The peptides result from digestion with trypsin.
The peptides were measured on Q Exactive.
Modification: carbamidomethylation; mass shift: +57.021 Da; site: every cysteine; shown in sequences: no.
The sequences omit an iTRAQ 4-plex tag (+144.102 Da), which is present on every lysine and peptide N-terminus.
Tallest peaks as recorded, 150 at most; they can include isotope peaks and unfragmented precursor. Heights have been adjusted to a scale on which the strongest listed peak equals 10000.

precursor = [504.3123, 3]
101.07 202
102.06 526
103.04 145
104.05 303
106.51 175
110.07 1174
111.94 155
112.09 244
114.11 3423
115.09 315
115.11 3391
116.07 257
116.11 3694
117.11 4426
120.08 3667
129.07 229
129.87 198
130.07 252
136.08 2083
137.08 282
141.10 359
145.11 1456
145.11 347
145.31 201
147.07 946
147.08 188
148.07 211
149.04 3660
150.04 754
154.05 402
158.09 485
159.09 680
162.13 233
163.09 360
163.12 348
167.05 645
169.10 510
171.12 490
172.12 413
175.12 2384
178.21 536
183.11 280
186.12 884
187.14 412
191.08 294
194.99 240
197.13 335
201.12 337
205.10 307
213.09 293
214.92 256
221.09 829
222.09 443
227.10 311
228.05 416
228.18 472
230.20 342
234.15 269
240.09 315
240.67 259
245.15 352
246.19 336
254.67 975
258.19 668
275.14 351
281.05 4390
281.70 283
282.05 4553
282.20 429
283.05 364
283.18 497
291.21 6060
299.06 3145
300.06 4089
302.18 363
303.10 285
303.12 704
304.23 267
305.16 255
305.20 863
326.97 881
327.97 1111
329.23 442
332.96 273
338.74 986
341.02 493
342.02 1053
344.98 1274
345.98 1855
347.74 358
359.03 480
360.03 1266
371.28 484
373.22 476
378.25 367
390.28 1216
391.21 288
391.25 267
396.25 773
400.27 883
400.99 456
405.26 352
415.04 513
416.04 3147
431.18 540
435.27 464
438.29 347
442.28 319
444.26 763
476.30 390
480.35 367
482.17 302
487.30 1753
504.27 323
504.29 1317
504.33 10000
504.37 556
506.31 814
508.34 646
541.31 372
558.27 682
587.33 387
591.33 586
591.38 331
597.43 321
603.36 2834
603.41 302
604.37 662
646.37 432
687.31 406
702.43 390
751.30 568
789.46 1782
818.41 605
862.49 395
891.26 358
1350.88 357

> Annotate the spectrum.
- H immonium, 110.07
- R-NH3 immonium, 112.09
- reporter, 114.11
- reporter, 115.11
- reporter, 116.11
- reporter, 117.11
- F immonium, 120.08
- y1-NH3, 158.09
- y1, 175.12
- a1, 230.20
- b3++, 254.67
- b1, 258.19
- y5++, 302.18
- y2-NH3, 305.16
- b4++, 305.20
- b2, 371.28
- b6-H2O++, 396.25
- b6++, 405.26
- y3, 435.27
- a3, 480.35
- y4, 506.31
- b3, 508.34
- b4-H2O, 591.38
- y5, 603.36
- y5 isotope, 604.37
- y6, 702.43
- y7, 789.46

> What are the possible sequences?
LLHTISVPALFR, probability 0.99

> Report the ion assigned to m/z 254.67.
m/z 254.67 is due to b3++, that is, the first 3 residues (LLH), charge 2+.